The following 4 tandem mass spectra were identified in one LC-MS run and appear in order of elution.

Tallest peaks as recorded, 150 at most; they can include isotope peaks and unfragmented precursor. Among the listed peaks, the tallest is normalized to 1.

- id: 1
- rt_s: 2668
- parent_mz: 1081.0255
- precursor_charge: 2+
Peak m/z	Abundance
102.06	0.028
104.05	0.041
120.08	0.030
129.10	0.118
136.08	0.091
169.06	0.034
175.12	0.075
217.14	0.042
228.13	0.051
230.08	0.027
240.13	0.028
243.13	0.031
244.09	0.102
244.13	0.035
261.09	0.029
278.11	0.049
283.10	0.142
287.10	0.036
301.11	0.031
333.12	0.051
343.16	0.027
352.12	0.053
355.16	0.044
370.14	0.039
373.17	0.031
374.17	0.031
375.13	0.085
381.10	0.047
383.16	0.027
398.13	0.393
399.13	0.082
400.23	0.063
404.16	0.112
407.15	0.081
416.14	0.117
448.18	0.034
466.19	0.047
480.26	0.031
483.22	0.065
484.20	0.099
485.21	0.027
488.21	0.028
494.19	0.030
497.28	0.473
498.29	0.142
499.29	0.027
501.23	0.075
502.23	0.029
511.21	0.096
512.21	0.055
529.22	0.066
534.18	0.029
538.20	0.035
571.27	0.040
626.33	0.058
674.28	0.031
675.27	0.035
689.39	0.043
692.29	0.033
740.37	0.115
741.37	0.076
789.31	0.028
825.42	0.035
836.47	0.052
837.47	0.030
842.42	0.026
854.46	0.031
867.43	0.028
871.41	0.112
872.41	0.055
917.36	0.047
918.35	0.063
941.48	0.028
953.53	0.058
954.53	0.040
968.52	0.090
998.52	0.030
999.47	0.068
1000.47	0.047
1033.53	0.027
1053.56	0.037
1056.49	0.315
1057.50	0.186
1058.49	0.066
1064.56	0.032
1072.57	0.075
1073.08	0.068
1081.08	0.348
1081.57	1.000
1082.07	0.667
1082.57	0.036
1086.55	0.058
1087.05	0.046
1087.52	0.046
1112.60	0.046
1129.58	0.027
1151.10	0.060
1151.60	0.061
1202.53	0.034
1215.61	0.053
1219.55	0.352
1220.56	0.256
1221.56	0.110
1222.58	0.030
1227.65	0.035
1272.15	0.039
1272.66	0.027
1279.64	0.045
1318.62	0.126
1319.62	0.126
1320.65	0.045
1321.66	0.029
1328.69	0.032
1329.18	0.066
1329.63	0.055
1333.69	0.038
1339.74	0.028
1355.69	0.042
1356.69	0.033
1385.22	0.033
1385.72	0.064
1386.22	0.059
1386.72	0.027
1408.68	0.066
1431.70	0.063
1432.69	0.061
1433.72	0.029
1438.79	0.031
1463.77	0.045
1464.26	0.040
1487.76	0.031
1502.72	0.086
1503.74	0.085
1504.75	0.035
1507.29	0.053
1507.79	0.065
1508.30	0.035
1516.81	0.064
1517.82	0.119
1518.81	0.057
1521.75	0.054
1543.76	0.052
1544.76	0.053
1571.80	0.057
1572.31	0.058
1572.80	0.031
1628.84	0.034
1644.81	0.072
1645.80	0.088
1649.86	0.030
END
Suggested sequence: AM(+15.99)NAITGMQDYLFTVNSIR [0.90]
PTMs: oxidation on M2; Backbone bonds with an ion: 10 of 18; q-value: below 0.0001
Explained peaks:
| m/z | ion |
|---|---|
| 175.12 | y1 |
| 689.39 | y6 |
| 836.47 | y7 |
| 1112.60 | y9 |
| 1227.65 | y10 |
| 1355.69 | y11 |
| 1543.76 | y13 |
| 1644.81 | y14 |
| 333.12 | b3 |
| 404.16 | b4 |
| 789.31 | b8-NH3 |
| 104.05 | imm(M) |
| 120.08 | imm(F) |
| 136.08 | imm(Y) |
| 837.47 | y7 iso1 |
| 1356.69 | y11 iso1 |
| 1544.76 | y13 iso1 |
Probably mixed in: EGNDLYNEMIESGVINLEKPEESKVALVYGQMNEPPGAR (4+), giving b3 301.11, y4 400.23, b4 416.14, y5 497.28, b5 529.22, y6 626.33, b6 692.29, y7 740.37, y8 871.41, y9 999.47, y10 1056.49, y11 1219.55, y12 1318.62, y13 1431.70

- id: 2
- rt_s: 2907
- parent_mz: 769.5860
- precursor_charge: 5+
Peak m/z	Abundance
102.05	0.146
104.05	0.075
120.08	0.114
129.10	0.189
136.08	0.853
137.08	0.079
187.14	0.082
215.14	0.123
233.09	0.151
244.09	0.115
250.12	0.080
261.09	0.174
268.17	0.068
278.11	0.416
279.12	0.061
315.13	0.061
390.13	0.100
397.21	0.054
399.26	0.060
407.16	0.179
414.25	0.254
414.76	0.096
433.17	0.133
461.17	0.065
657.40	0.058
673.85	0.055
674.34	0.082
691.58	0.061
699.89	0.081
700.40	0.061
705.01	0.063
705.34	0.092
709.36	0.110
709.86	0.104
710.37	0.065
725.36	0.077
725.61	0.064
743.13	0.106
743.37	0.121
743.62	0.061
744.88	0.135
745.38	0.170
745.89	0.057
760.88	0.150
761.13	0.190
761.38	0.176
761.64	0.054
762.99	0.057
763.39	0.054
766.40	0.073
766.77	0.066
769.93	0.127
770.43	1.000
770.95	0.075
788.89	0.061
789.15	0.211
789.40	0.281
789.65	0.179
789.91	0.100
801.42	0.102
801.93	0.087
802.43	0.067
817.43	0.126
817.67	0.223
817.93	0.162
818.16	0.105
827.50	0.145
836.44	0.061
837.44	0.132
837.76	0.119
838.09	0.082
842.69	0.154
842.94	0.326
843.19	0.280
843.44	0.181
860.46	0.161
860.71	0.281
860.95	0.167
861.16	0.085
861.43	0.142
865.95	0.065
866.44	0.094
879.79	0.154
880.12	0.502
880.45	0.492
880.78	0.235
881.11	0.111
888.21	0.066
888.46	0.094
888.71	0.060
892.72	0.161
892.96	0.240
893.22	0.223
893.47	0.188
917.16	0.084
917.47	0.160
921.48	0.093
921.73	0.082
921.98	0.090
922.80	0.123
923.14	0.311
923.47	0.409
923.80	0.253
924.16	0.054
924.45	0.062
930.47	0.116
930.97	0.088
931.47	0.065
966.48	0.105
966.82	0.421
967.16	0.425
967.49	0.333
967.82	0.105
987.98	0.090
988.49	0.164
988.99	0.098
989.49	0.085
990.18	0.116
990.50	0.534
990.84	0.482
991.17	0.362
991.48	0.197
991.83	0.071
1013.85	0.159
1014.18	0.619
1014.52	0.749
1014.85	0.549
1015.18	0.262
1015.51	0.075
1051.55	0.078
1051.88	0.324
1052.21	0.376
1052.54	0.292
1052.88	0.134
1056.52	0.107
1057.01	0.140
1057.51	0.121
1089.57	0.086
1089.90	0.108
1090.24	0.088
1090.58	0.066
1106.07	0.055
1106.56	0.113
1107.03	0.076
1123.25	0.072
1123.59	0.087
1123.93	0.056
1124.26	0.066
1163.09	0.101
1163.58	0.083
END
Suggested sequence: YNEATLLAAMEGAGKLVHDEELAAAMSERGLGTPATR [0.90]
PTMs: none; Backbone bonds with an ion: 18 of 36; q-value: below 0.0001
Explained peaks:
| m/z | ion |
|---|---|
| 673.85 | y13^2 |
| 709.36 | y14^2 |
| 744.88 | y15^2 |
| 801.42 | y16^2 |
| 865.95 | y17^2 |
| 930.47 | y18^2 |
| 987.98 | y19^2 |
| 1056.52 | y20^2 |
| 1106.07 | y21^2 |
| 879.79 | y26^3 |
| 922.80 | y27^3 |
| 966.48 | y28^3 |
| 990.18 | y29^3 |
| 1013.85 | y30^3 |
| 1051.55 | y31^3 |
| 278.11 | b2 |
| 407.16 | b3 |
| 760.88 | b15^2 |
| 817.43 | b16^2 |
| 705.34 | b20^3 |
| 921.48 | y18-H2O^2 |
| 261.09 | b2-NH3 |
| 390.13 | b3-NH3 |
| 461.17 | b4-NH3 |
| 250.12 | a2 |
| 315.13 | NEA internal |
| 399.26 | ATLL internal |
| 102.05 | imm(E) |
| 104.05 | imm(M) |
| 136.08 | imm(Y) |
| 137.08 | imm(Y) iso1 |
| 279.12 | b2 iso1 |
| 709.86 | y14^2 iso1 |
| 710.37 | y14^2 iso2 |
| 745.38 | y15^2 iso1 |
| 745.89 | y15^2 iso2 |
| 761.38 | b15^2 iso1 |
| 801.93 | y16^2 iso1 |
| 802.43 | y16^2 iso2 |
| 817.93 | b16^2 iso1 |
| 921.98 | y18-H2O^2 iso1 |
| 923.14 | y27^3 iso1 |
| 923.47 | y27^3 iso2 |
| 923.80 | y27^3 iso3 |
| 930.97 | y18^2 iso1 |
| 931.47 | y18^2 iso2 |
| 988.49 | y19^2 iso1 |
| 988.99 | y19^2 iso2 |
| 989.49 | y19^2 iso3 |

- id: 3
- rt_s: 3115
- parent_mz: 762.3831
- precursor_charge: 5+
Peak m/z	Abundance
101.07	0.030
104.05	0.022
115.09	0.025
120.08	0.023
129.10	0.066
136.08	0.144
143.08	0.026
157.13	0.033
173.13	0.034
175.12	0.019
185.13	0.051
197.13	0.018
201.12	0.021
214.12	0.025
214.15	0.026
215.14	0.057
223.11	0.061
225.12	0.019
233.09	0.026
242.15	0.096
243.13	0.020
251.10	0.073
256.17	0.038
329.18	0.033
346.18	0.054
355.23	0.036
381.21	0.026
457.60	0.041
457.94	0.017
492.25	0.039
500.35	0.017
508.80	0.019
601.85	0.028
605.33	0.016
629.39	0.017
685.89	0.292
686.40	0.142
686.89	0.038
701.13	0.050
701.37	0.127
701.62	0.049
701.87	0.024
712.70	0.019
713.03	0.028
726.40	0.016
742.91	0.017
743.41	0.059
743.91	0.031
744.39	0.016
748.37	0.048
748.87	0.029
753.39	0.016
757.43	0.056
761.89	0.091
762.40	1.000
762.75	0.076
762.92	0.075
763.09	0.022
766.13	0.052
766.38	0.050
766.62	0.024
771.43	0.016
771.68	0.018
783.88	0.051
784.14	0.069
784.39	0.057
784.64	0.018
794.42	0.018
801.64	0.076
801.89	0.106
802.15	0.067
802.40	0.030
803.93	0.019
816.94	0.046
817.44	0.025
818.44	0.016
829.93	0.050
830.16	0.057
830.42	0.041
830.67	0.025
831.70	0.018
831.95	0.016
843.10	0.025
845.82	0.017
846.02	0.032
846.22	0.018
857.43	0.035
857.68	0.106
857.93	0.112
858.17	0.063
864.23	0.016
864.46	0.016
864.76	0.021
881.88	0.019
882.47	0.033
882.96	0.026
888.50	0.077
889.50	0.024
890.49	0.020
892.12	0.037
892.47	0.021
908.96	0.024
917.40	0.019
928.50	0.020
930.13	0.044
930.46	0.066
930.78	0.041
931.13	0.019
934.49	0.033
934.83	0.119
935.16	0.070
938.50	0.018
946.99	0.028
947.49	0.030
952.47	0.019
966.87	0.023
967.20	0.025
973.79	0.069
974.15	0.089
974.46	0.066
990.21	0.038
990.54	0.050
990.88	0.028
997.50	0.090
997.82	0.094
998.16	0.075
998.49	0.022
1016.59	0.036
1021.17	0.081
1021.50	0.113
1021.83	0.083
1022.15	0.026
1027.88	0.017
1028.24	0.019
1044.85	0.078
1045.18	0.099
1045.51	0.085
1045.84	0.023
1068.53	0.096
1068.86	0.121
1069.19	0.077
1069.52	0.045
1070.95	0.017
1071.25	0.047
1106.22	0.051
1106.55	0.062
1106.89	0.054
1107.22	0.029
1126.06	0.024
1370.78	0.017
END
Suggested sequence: YSLQLAAAAMDFFKDDKEMFDPASVKMQEIIVR [0.99]
PTMs: none; Backbone bonds with an ion: 20 of 32; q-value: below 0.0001
Explained peaks:
| m/z | ion |
|---|---|
| 175.12 | y1 |
| 500.35 | y4 |
| 629.39 | y5 |
| 888.50 | y7 |
| 1016.59 | y8 |
| 508.80 | y8^2 |
| 601.85 | y10^2 |
| 1370.78 | y12 |
| 685.89 | y12^2 |
| 457.60 | y12^3 |
| 743.41 | y13^2 |
| 816.94 | y14^2 |
| 882.47 | y15^2 |
| 946.99 | y16^2 |
| 1068.53 | y18^2 |
| 712.70 | y18^3 |
| 1126.06 | y19^2 |
| 930.13 | y23^3 |
| 997.50 | y25^3 |
| 1021.17 | y26^3 |
| 1044.85 | y27^3 |
| 1106.22 | y29^3 |
| 251.10 | b2 |
| 492.25 | b4 |
| 605.33 | b5 |
| 974.15 | b26^3 |
| 233.09 | b2-H2O |
| 346.18 | b3-H2O |
| 223.11 | a2 |
| 214.12 | AAA internal |
| 256.17 | LAA internal |
| 329.18 | SLQ internal |
| 355.23 | LQL internal |
| 101.07 | imm(Q) |
| 104.05 | imm(M) |
| 120.08 | imm(F) |
| 136.08 | imm(Y) |
| 457.94 | y12^3 iso1 |
| 686.40 | y12^2 iso1 |
| 743.91 | y13^2 iso1 |
| 817.44 | y14^2 iso1 |
| 882.96 | y15^2 iso1 |
| 889.50 | y7 iso1 |
| 930.46 | y23^3 iso1 |
| 947.49 | y16^2 iso1 |
| 1021.50 | y26^3 iso1 |
| 1021.83 | y26^3 iso2 |
| 1045.18 | y27^3 iso1 |
| 1045.51 | y27^3 iso2 |
| 1045.84 | y27^3 iso3 |
| 1106.55 | y29^3 iso1 |
| 1106.89 | y29^3 iso2 |
| 1107.22 | y29^3 iso3 |

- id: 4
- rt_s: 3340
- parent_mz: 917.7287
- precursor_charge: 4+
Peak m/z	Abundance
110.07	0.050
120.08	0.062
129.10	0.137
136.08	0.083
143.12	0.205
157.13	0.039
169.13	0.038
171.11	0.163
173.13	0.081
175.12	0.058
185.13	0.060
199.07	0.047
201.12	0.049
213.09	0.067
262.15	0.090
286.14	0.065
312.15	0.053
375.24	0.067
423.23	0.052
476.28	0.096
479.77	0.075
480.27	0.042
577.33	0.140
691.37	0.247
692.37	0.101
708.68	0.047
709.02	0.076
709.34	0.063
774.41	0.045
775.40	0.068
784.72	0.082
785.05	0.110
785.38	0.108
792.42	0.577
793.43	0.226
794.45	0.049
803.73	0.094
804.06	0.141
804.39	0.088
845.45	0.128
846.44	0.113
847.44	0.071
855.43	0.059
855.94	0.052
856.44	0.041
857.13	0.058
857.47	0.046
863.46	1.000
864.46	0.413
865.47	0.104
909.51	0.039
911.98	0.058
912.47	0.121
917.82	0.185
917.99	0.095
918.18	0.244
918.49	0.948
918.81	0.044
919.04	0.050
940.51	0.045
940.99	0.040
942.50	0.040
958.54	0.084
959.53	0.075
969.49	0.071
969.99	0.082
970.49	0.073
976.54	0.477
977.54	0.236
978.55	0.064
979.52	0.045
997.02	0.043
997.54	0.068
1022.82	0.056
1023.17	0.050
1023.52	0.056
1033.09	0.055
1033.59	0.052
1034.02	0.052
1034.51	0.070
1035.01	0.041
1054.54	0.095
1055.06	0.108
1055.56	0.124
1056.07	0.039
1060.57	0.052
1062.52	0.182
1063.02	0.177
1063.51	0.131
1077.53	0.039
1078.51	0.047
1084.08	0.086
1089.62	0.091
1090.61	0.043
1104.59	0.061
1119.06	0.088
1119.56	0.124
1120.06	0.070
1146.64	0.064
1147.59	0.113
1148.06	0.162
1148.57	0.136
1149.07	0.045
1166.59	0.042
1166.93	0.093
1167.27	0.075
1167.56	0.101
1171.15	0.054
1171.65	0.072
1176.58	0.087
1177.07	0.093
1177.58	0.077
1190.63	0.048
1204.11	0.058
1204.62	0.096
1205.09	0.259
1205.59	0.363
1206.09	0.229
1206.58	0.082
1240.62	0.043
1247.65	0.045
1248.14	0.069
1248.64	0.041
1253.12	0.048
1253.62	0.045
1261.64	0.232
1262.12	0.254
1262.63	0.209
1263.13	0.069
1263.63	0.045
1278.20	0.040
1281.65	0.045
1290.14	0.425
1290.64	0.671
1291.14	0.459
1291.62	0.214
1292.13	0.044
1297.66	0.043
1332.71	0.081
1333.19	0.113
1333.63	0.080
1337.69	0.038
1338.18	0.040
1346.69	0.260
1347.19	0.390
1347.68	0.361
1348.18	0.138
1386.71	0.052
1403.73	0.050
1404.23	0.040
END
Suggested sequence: VAPDVTDEHIAELSRVFLDEGLDGLIATNTTLSR [0.98]
PTMs: none; Backbone bonds with an ion: 16 of 33; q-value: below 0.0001
Explained peaks:
| m/z | ion |
|---|---|
| 175.12 | y1 |
| 262.15 | y2 |
| 375.24 | y3 |
| 476.28 | y4 |
| 577.33 | y5 |
| 691.37 | y6 |
| 792.42 | y7 |
| 863.46 | y8 |
| 976.54 | y9 |
| 1089.62 | y10 |
| 1166.59 | y32^3 |
| 171.11 | b2 |
| 1077.53 | b10 |
| 997.02 | b18^2 |
| 1054.54 | b19^2 |
| 1119.06 | b20^2 |
| 1204.11 | b22^2 |
| 1290.14 | b24^2 |
| 1346.69 | b25^2 |
| 774.41 | y7-H2O |
| 775.40 | y7-NH3 |
| 845.45 | y8-H2O |
| 423.23 | y8-H2O^2 |
| 958.54 | y9-H2O |
| 479.77 | y9-H2O^2 |
| 1253.12 | b23-NH3^2 |
| 143.12 | a2 |
| 157.13 | IA-CO internal |
| 173.13 | VT-CO internal |
| 185.13 | IA internal |
| 201.12 | VT internal |
| 213.09 | PD internal |
| 286.14 | GLD internal |
| 312.15 | PDV internal |
| 110.07 | imm(H) |
| 120.08 | imm(F) |
| 480.27 | y9-H2O^2 iso1 |
| 692.37 | y6 iso1 |
| 793.43 | y7 iso1 |
| 864.46 | y8 iso1 |
| 865.47 | y8 iso2 |
| 959.53 | y9-H2O iso1 |
| 977.54 | y9 iso1 |
| 978.55 | y9 iso2 |
| 1119.56 | b20^2 iso1 |
| 1166.93 | y32^3 iso1 |
| 1167.27 | y32^3 iso2 |
| 1204.62 | b22^2 iso1 |
| 1253.62 | b23-NH3^2 iso1 |
| 1290.64 | b24^2 iso1 |
| 1291.14 | b24^2 iso2 |
| 1347.19 | b25^2 iso1 |
| 1347.68 | b25^2 iso2 |
| 1348.18 | b25^2 iso3 |

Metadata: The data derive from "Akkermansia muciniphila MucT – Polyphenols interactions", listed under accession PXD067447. The biological material was derived from Akkermansia muciniphila ATCC BAA-835. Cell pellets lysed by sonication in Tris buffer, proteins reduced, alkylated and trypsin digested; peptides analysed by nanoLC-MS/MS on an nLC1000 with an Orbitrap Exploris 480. Sample conditions: strain: MucT (ATCC BAA-835); material: cells; medium: basal medium; treatment: vehicle control; time: 12 h. Proteolytic enzyme: trypsin. For these measurements the instrument was Orbitrap Exploris 480 and fragmentation was done by HCD.